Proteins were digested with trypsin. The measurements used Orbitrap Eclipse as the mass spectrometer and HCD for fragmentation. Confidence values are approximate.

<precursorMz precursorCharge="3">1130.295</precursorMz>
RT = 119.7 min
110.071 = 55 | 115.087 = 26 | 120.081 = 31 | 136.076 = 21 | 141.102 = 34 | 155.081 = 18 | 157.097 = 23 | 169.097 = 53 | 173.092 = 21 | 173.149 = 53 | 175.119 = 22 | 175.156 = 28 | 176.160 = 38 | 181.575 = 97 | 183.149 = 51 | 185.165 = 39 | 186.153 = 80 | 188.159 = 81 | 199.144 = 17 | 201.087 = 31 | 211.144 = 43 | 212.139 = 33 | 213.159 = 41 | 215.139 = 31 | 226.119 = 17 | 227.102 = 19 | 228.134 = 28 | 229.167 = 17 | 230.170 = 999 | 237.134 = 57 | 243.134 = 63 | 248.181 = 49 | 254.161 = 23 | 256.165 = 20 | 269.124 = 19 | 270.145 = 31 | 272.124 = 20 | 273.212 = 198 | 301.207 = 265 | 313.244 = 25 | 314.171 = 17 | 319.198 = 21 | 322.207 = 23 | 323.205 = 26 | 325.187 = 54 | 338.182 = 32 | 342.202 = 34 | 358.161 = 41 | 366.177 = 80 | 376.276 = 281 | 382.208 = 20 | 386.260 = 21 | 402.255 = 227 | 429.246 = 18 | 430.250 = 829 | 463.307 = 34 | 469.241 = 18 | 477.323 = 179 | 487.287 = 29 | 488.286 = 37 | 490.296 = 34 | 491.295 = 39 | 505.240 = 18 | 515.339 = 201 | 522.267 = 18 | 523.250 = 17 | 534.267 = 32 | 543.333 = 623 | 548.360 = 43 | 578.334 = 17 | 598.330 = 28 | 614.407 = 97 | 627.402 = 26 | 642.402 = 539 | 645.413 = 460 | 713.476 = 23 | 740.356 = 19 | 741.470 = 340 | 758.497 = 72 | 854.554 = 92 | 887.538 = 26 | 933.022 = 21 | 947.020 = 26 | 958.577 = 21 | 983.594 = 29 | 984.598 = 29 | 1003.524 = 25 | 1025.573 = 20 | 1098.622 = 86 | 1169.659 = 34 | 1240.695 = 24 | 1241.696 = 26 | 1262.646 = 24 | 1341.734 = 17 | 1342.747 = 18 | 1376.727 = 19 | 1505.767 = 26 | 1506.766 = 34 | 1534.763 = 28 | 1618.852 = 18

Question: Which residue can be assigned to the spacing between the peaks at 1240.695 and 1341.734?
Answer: Gap of 101.039 observed, consistent with residue mass 101.048 for threonine (T).

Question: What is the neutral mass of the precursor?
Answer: 3387.863 Da [(m/z − 1.00728) × 3].

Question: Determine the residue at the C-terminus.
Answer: Lysine, K.

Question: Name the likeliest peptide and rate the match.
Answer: [+229.1629]-AELVVIEDAATPREPAPLNGSAAELPATK[+229.1629], probability 0.99

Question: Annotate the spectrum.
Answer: {"int PA-CO": 141.10, "int AT-H2O": 155.08, "int PA": 169.10, "int AT": 173.09, "int PL-CO": 183.15, "int LV-CO": 185.17, "int VV": 199.14, "int AE": 201.09, "int PL": 211.14, "int LV": 213.16, "int EL-CO": 215.14, "int EP": 227.10, "int LN": 228.13, "cleaved tag": 230.17, "int EL": 243.13, "int PR": 254.16, "int ATP": 270.15, "int AAE": 272.12, "a1+": 273.21, "b1+": 301.21, "int AEL": 314.17, "int PLN": 325.19, "int ELV": 342.20, "int IED": 358.16, "y1+": 376.28, "int PLNG": 382.21, "a2+": 402.26, "b2+": 430.25, "int PLNGS": 469.24, "y2+": 477.32, "a3+": 515.34, "b3+": 543.33, "y3+": 548.36, "y10-H2O++": 578.33, "a4+": 614.41, "y4-H2O+": 627.40, "b4+": 642.40, "y4+": 645.41, "a5+": 713.48, "b5+": 741.47, "y5+": 758.50, "b6+": 854.55, "y6+": 887.54, "y7+": 958.58, "b7+": 983.59, "b7+ isotope": 984.60, "b8+": 1098.62, "b9+": 1169.66, "b10+": 1240.70, "b10+ isotope": 1241.70, "b11+": 1341.73, "b11+ isotope": 1342.75}

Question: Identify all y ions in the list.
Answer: y1, y2, y3, y4, y5, y6 and y7.

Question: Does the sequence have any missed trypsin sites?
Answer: The number of missed sites is 1: after R13.